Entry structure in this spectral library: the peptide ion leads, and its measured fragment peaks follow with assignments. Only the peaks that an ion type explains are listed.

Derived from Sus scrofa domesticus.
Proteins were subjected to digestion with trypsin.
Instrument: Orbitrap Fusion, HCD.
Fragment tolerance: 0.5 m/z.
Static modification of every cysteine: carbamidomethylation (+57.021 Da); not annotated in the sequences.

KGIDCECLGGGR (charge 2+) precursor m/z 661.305
169.19	362	b2-17
175.06	255	y1
186.12	264	b2
271.11	251	y3-18 or a3
299.17	244	b3
346.22	234	y4
397.28	266	b4-17
414.16	349	b4
619.30	368	y6
748.27	401	y7
908.33	872	y8
909.39	312	y8 isotope
1023.43	835	y9
1024.43	431	y9 isotope
1193.53	999	y11
1194.56	749	y11 isotope
Reliability: very strong, 99%

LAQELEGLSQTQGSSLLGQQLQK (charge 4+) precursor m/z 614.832
313.39	166	b3
388.49	128	y3
442.36	166	b4
499.49	122	y4-17
555.52	147	b5
644.52	136	y5
701.63	999	y6
702.65	365	y6 isotope
741.59	187	b7
742.62	112	b7 isotope
814.69	330	y7
815.71	164	y7 isotope
854.68	117	b8
Reliability: very strong, 99%